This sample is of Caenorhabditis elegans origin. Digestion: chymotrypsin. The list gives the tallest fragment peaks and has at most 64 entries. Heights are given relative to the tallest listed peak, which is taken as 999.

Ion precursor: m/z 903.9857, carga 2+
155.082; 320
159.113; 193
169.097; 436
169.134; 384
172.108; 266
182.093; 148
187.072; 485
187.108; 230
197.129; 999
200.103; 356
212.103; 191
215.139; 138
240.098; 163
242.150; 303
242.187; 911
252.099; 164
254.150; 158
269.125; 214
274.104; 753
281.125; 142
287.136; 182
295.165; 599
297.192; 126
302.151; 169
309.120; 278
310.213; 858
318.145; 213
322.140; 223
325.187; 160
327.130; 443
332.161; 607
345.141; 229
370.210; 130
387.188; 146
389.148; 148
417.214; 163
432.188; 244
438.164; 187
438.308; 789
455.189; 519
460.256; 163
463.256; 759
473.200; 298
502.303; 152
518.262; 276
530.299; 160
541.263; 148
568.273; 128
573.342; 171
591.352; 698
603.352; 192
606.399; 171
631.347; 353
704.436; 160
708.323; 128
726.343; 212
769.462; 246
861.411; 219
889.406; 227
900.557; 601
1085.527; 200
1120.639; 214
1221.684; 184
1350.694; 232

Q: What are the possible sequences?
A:
1) QASGEITGYPVLKPAYL [99%]

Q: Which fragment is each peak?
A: 172.108 (a2) | 182.093 (b2-H2O) | 200.103 (b2) | 269.125 (b3-H2O) | 274.104 (int(SGE)) | 287.136 (b3) | 295.165 (y2) | 297.192 (int(KPA)) | 310.213 (int(PVL)) | 318.145 (int(GYP)) | 322.140 (int(TGY)) | 327.130 (b4-NH3) | 332.161 (int(PAY)) | 345.141 (int(ASGE)) | 387.188 (int(SGEI)) | 417.214 (int(GYPV)) | 438.308 (int(PVLK)) | 455.189 (b5-H2O) | 460.256 (int(KPAY)) | 463.256 (y4) | 473.200 (b5) | 568.273 (b6-H2O) | 591.352 (y5) | 606.399 (int(PVLKPA)) | 704.436 (y6) | 726.343 (b8-H2O) | 889.406 (b9-H2O) | 900.557 (y8) | 1085.527 (b11-H2O) | 1120.639 (y10) | 1221.684 (y11)

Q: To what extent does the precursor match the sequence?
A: From the calculated m/z, 903.9855, an error of +0.3 ppm follows.